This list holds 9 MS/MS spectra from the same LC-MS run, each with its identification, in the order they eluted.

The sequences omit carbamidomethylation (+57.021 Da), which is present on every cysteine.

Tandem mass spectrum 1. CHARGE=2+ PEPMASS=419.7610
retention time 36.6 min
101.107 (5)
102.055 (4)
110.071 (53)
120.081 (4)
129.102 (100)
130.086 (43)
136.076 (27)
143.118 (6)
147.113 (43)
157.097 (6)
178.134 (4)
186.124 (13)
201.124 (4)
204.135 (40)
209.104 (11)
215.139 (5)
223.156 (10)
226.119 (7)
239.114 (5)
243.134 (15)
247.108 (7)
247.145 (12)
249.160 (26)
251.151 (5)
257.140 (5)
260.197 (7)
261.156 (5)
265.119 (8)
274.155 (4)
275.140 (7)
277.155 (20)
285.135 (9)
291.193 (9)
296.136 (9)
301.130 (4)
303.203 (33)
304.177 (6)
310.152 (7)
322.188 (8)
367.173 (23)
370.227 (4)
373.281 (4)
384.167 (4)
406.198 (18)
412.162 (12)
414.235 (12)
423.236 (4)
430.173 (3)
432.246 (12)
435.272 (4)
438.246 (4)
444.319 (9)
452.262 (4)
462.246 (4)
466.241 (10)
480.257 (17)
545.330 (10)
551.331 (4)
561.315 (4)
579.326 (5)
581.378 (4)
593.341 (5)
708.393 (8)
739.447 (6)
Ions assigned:
ion	m/z
y1	147.113
y2	260.197
y3	373.281
y4	444.319
y5	581.378
y5++	291.193
y7	739.447
y7++	370.227
b2	157.097
b5	466.241
b6	579.326
y1-NH3	130.086
b6-H2O	561.315
a2	129.102
a5	438.246
a6	551.331
GTH internal	296.136
THA internal	310.152
HAL internal	322.188
GTHA internal	367.173
THAL internal	423.236
HALI internal	435.272
immonium K	101.107
immonium H	110.071
Best hit: VGTHALIK
Posterior probability: 0.99
Also possible: -
Calculated mass: 837.5072 Da
Matched intensity: 48%
Source protein: DNA-directed RNA polymerase subunit beta' (rpoC, Q8RHI7)
Probable co-eluting peptide: KYIEVGK (2+, m/z 418.75): y2 204.135, y3 303.203, y4 432.246, y5 545.330, y6 708.393

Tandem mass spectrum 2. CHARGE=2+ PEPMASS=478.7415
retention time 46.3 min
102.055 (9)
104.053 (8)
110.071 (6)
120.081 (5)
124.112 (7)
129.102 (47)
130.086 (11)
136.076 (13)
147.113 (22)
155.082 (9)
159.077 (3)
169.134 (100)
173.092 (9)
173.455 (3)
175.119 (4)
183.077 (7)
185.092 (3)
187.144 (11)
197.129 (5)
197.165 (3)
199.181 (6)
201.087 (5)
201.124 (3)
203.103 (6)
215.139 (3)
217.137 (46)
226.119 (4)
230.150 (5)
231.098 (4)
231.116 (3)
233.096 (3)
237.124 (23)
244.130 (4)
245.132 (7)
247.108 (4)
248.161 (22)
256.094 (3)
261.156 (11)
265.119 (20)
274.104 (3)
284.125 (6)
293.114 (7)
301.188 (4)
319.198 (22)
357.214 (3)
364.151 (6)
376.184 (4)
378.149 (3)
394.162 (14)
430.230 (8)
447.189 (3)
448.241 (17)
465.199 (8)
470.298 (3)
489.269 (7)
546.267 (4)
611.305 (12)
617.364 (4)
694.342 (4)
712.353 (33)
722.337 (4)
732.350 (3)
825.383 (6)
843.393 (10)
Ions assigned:
ion	m/z
y1	147.113
y2	248.161
y3	319.198
y4	448.241
y5	611.305
y6	712.353
y7	843.393
b2	245.132
y1-H2O	129.102
y1-NH3	130.086
y2-H2O	230.150
y3-H2O	301.188
y4-H2O	430.230
y6-H2O	694.342
y7-H2O	825.383
a2	217.137
YEA internal	364.151
TYE internal	394.162
TYEA internal	465.199
immonium E	102.055
immonium M	104.053
immonium Y	136.076
Best hit: LMTYEATK
Posterior probability: 0.99
Also possible: -
Calculated mass: 955.4685 Da
Matched intensity: 50%
Source protein: Uracil phosphoribosyltransferase (upp, Q8RG35)

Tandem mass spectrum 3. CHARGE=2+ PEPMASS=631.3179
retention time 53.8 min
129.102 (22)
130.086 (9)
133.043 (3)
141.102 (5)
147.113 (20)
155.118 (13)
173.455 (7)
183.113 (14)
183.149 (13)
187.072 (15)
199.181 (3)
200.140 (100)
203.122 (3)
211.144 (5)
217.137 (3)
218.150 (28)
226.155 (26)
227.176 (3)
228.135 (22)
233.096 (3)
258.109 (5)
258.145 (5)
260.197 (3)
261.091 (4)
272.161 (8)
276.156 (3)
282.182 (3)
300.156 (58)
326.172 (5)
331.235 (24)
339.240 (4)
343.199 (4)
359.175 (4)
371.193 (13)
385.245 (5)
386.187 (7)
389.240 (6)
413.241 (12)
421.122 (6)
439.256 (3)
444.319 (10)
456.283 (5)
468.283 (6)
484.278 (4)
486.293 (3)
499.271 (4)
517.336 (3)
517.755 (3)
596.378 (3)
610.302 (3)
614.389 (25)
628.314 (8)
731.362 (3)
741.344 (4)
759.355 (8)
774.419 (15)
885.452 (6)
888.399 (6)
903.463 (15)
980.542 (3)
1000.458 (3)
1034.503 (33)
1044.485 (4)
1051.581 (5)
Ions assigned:
ion	m/z
y1	147.113
y2	276.156
y3	389.240
y4	517.336
y5	614.389
y6	774.419
y7	903.463
y8	1034.503
y8++	517.755
b2	228.135
b3	359.175
y1-H2O	129.102
y1-NH3	130.086
y2-H2O	258.145
y5-H2O	596.378
y7-H2O	885.452
a2	200.140
PK internal	226.155
ME-CO internal	233.096
ME internal	261.091
PKL internal	339.240
CPK internal	386.187
MEC internal	421.122
PKLE internal	468.283
CPKL internal	499.271
immonium C(cam)	133.043
Best hit: NIMECPKLEK
Posterior probability: 0.99
Also possible: -
Calculated mass: 1260.6206 Da
Matched intensity: 53%
Source protein: Large ribosomal subunit protein uL5 (rplE, Q8RIG8)

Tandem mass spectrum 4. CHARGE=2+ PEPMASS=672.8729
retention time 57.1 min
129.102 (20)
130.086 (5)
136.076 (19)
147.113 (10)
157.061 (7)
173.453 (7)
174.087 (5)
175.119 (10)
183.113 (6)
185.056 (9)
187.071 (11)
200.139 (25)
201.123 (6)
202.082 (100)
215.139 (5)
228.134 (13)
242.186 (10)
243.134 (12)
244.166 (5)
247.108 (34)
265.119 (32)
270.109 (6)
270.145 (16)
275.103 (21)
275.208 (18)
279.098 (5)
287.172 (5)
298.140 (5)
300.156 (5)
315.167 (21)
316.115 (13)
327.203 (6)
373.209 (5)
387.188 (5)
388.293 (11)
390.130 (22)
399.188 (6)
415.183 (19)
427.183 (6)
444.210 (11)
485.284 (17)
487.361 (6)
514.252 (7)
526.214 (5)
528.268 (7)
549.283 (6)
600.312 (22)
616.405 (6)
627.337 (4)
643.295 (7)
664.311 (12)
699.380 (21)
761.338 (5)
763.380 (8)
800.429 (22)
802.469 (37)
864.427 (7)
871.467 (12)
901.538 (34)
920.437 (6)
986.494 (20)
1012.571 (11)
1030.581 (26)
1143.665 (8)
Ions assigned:
ion	m/z
y1	147.113
y2	275.208
y3	388.293
y4	487.361
y5	616.405
y7	802.469
y8	901.538
y9	1030.581
y10	1143.665
b2	202.082
b3	315.167
b4	444.210
y1-H2O	129.102
y1-NH3	130.086
y9-H2O	1012.571
b2-NH3	185.056
b3-NH3	298.140
b4-NH3	427.183
a2	174.087
a3	287.172
GEE internal	316.115
EVGE internal	415.183
Best hit: SNIEVGEEVIKK
Posterior probability: 0.99
Also possible: -
Calculated mass: 1343.7296 Da
Matched intensity: 44%
Source protein: Hydrolase, alpha/beta domain protein (HMPREF0397_0645, D5RBR0)
Probable co-eluting peptide: EYDATVDNLM(ox)R (2+, m/z 671.80): y1 175.119, y4 549.283, y5 664.311, y6 763.380, y7 864.427

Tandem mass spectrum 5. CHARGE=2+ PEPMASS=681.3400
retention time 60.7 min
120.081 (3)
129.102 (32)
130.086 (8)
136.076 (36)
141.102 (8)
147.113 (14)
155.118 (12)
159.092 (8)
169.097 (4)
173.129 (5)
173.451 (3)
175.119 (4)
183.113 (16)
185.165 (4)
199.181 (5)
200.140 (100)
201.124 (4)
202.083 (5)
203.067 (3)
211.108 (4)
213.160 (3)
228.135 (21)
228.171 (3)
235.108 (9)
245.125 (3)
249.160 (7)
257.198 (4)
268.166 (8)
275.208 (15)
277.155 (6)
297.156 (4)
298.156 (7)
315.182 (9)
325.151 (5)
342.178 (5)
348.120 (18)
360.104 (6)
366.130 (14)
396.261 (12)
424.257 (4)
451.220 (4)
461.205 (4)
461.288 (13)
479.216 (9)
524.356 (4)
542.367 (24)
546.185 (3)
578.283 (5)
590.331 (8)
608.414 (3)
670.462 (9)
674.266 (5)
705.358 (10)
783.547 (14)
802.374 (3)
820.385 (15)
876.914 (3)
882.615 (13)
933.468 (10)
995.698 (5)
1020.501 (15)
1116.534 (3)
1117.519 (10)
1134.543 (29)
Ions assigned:
ion	m/z
y1	147.113
y2	275.208
y3	461.288
y4	590.331
y5	705.358
y6	820.385
y7	933.468
y8	1020.501
y9	1134.543
b2	228.135
b3	342.178
y1-H2O	129.102
y1-NH3	130.086
y2-H2O	257.198
y6-H2O	802.374
y9-H2O	1116.534
y9-NH3	1117.519
b2-NH3	211.108
b3-NH3	325.151
a2	200.140
SL-CO internal	173.129
SL-H2O internal	183.113
SL internal	201.124
NS internal	202.083
WK internal	315.182
DDE internal	360.104
DDEW internal	546.185
immonium W	159.092
Best hit: NINSLDDEWKK
Posterior probability: 0.99
Also possible: -
Calculated mass: 1360.6623 Da
Matched intensity: 57%
Source protein: Oxidoreductase, short chain dehydrogenase/reductase family protein (sdh2, D5RB91)

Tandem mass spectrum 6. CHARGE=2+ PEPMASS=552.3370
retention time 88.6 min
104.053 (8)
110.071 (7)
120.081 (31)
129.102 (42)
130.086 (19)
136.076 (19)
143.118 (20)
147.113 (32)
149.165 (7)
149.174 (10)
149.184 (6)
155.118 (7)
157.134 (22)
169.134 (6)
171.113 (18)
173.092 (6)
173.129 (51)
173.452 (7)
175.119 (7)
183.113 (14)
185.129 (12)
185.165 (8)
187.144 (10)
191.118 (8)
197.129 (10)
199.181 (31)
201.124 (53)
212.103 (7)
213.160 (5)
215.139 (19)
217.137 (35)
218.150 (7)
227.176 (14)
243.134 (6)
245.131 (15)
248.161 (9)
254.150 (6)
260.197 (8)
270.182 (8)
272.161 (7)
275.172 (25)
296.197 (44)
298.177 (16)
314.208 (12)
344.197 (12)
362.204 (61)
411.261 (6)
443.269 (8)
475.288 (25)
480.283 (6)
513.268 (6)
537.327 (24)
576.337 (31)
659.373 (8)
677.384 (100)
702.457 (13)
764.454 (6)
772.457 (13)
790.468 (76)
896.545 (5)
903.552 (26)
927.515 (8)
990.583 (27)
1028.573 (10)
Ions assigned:
ion	m/z
y1	147.113
y2	218.150
y3	275.172
y4	362.204
y5	475.288
y6	576.337
y7	677.384
y8	790.468
y9	903.552
y10	990.583
b2	201.124
b3	314.208
y1-H2O	129.102
y1-NH3	130.086
y4-H2O	344.197
y7-H2O	659.373
y8-H2O	772.457
b2-H2O	183.113
b3-H2O	296.197
a2	173.129
LT-CO internal	187.144
LT-H2O internal	197.129
IL-CO internal	199.181
LT internal	215.139
IL internal	227.176
Best hit: LSILTTISGAK
Posterior probability: 0.99
Also possible: -
Calculated mass: 1102.6598 Da
Matched intensity: 64%
Source protein: TIGR02687 family protein (HMPREF0397_1327, D5RDP2)

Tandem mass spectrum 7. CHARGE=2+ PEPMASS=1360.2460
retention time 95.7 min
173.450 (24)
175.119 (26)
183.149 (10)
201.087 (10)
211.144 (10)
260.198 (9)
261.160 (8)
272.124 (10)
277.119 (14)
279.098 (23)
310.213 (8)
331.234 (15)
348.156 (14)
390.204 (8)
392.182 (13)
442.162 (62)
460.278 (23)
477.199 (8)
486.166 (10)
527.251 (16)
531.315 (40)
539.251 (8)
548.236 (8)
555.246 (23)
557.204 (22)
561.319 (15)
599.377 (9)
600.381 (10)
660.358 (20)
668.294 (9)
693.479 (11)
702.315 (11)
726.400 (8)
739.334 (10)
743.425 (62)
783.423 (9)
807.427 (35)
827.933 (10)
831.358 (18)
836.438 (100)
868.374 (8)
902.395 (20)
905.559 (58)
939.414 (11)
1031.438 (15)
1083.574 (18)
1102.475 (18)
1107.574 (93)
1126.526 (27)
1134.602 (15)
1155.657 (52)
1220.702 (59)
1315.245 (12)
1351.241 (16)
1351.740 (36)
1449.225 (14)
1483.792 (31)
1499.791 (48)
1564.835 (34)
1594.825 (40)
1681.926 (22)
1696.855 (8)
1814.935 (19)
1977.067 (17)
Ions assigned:
ion	m/z
y1	175.119
y6	743.425
y10	1155.657
y14	1499.791
y17	1814.935
b6	693.479
b8	905.559
b11	1220.702
b15	1564.835
b19	1977.067
y6-NH3	726.400
b2-NH3	211.144
precursor-H2O++	1351.241
precursor-NH3++	1351.740
IVP internal	310.213
Best hit: KVIVPRPDISDSAADVLAEPIVVCR
Posterior probability: 0.90
Also possible: -
Calculated mass: 2718.4738 Da
Matched intensity: 32%
Source protein: 3-aminobutyryl-CoA ammonia lyase (kal, Q8RHX1)

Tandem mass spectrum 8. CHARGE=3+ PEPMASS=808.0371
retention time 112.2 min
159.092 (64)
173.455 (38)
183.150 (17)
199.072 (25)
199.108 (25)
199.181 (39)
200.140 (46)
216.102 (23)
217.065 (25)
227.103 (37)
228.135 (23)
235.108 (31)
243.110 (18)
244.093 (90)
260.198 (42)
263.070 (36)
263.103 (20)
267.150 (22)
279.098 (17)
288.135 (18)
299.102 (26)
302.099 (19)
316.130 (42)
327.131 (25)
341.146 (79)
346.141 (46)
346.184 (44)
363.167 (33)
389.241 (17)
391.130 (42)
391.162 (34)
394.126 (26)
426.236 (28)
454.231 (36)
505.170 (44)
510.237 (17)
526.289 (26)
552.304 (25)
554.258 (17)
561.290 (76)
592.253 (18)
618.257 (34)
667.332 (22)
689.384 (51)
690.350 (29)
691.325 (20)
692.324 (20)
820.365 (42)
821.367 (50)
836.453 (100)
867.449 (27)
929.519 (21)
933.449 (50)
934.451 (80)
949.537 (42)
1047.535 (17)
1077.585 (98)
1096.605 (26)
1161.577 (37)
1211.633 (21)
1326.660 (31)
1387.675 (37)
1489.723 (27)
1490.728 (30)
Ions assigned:
ion	m/z
y2	260.198
y3	389.241
y5	561.290
y6	689.384
y7	836.453
y8	949.537
y9	1096.605
y10	1211.633
y11	1326.660
y12	1489.723
b2	263.070
b3	391.130
b4	505.170
b5	618.257
b2-CH4SO	199.072
b3-CH4SO	327.131
b5-CH4SO	554.258
GDE internal	302.099
YDD internal	394.126
immonium W	159.092
y12 iso1	1490.728
Best hit: M(ox)DQNIWEYDDFIFKGDELK
Posterior probability: 0.99
Also possible: -
Calculated mass: 2421.0835 Da
Matched intensity: 35%
Source protein: Leucine-rich repeat domain-containing protein (HMPREF0397_0753, D5RC18)
Probable co-eluting peptide: GADFFPLTVDYIEK (2+, m/z 807.91): b3 244.093, b4 391.162, y4 552.304, y5 667.332, y7 867.449, y9 1077.585

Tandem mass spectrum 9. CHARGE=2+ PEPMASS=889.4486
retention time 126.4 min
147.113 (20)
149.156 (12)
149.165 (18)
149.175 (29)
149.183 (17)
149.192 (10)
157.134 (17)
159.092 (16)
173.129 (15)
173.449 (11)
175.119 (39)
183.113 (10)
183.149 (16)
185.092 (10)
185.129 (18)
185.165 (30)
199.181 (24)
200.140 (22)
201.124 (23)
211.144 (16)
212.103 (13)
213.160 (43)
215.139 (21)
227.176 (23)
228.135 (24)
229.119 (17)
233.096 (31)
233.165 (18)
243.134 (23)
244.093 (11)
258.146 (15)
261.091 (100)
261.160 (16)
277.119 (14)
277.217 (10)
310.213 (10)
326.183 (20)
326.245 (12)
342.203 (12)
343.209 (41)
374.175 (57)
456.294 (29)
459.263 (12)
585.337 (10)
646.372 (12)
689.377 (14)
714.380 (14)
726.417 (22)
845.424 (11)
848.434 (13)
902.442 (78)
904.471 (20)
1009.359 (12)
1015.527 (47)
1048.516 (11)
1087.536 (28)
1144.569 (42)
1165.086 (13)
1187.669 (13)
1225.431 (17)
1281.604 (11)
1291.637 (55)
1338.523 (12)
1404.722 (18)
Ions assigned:
ion	m/z
y1	175.119
y3	343.209
y4	456.294
y5	585.337
y6	714.380
y7	845.424
y8	902.442
y9	1015.527
y10	1144.569
y11	1291.637
y12	1404.722
b2	261.091
b3	374.175
y3-NH3	326.183
a2	233.096
IP-CO internal	183.149
LL-CO internal	199.181
IP internal	211.144
EL-CO internal	215.139
LL internal	227.176
LF-CO internal	233.165
EL internal	243.134
LF internal	261.160
FE internal	277.119
Best hit: MELLFEIGMEEIPAR
Posterior probability: 0.99
Also possible: -
Calculated mass: 1776.8790 Da
Matched intensity: 54%
Source protein: Glycine--tRNA ligase beta subunit (glyS, Q8RH44)

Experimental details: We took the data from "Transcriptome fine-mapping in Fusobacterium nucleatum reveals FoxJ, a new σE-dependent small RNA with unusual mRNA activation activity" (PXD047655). Biological source: Fusobacterium nucleatum subsp. nucleatum ATCC 23726. The protein sample was treated with trypsin for digestion. MS2 spectra: HCD, acquired on Orbitrap Fusion.